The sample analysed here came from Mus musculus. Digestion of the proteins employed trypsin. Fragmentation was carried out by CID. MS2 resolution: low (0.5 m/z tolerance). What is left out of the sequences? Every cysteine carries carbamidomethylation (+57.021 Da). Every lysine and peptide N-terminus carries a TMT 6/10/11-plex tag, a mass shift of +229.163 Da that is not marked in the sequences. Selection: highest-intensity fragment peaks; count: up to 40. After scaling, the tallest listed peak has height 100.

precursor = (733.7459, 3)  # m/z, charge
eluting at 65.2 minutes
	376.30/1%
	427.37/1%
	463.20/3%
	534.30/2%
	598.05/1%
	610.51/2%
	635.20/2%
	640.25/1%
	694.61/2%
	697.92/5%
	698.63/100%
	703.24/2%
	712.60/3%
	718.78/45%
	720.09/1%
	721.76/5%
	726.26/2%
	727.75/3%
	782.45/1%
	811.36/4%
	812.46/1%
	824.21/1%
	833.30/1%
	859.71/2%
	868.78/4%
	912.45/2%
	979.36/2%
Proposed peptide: VIVVGNPANTN[Ammonia-loss]CLTASK 25%; alternatively VIVVGNPAN[Ammonia-loss]TNCLTASK 10%
Localization is not certain.
Fragment matches, taking the likeliest candidate: y2 = 463.20, y9^2 = 610.51, y11^2 = 694.61, b6 = 811.36, b15^2 = 868.78, p-H2O^3 = 727.75, b6 isotope = 812.46